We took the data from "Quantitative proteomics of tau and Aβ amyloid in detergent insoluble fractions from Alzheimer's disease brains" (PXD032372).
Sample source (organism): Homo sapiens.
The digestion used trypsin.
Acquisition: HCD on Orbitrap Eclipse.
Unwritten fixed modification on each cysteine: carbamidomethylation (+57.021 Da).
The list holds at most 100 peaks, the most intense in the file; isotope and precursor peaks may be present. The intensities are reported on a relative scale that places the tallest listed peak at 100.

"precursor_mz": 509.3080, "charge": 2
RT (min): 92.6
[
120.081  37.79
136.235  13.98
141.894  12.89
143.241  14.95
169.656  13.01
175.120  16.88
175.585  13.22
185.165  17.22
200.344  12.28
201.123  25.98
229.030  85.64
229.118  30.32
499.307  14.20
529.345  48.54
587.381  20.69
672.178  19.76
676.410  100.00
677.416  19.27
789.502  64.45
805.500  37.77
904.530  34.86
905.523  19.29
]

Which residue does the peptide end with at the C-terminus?
Arginine (R).

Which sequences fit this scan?
  LDIFLQLR: confident, 99%

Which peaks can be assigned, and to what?
175.120 y1
529.345 y4
676.410 y5
789.502 y6
904.530 y7
229.118 b2
201.123 a2
120.081 immonium F
677.416 y5 iso1